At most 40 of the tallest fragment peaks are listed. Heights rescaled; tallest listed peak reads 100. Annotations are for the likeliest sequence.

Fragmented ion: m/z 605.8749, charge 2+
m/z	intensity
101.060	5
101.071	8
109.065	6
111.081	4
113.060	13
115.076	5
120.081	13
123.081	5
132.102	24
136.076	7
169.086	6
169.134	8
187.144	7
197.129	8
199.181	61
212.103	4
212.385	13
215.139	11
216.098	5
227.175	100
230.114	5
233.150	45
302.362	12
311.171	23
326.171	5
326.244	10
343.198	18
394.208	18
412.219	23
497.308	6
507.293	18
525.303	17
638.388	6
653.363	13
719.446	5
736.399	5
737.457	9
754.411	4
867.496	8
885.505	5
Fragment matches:
132.102: y1 +L
233.150: y2 +T
885.505: y8
227.175: b2 +LI
326.244: b3 +V
737.457: b7
215.139: y2-H2O
343.198: y3-H2O
867.496: y8-H2O
719.446: b7-H2O
199.181: a2
169.134: VP-CO internal
197.129: VP internal
212.103: QT-H2O internal
216.098: NT internal
230.114: QT internal
311.171: PVN internal
412.219: PVNT internal
525.303: PVNTI internal
653.363: PVNTIQ internal
101.071: immonium Q
Sequence: LIVPVNTIQTL, 99%
Monoisotopic mass: 1209.7333 Da
Matched intensity: 72%
Order not shown by the fragments: P4-T7, I8-Q9

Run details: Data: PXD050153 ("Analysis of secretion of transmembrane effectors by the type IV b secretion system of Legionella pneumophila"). Biological source: Legionella pneumophila. Proteolysis was carried out with trypsin. Peptides were fragmented with HCD and the spectra were recorded on Q Exactive.